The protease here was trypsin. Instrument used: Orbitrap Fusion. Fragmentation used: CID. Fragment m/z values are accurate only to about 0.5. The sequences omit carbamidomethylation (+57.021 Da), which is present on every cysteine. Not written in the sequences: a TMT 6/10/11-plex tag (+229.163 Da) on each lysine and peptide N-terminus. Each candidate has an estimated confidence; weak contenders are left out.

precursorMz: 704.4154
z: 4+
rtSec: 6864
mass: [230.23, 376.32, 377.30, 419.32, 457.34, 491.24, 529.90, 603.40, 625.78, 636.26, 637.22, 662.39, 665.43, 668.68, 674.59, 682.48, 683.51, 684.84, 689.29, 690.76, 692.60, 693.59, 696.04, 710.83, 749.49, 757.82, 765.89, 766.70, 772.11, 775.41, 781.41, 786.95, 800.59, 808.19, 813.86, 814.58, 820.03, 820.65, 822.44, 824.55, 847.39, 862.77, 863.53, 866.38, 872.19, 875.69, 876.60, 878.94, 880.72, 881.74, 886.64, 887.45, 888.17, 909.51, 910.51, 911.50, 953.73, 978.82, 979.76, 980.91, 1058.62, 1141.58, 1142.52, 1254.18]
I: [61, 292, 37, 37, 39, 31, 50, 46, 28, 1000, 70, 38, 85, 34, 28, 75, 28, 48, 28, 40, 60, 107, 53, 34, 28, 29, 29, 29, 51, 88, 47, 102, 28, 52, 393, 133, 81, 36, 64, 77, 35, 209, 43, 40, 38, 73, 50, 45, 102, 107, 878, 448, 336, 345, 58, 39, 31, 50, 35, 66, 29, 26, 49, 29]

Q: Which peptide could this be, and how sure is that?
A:
- NISYSDKEFTIKPLDK [near certain]

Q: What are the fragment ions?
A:
376.32,y1
377.30,y1 M+1
457.34,b2
491.24,y2
636.26,y10^3
772.11,b9^2
775.41,y9^2 or b14^3
786.95,y14^3
813.86,b15^3 or b10-H2O^2
822.44,b10^2
878.94,b11^2
909.51,b6
910.51,b6 M+1
953.73,y10^2
1058.62,y5

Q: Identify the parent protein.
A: Merlin (NF2, P35240), residues 263 to 278.

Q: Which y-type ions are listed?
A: y1, y2, y5, y10 and y14.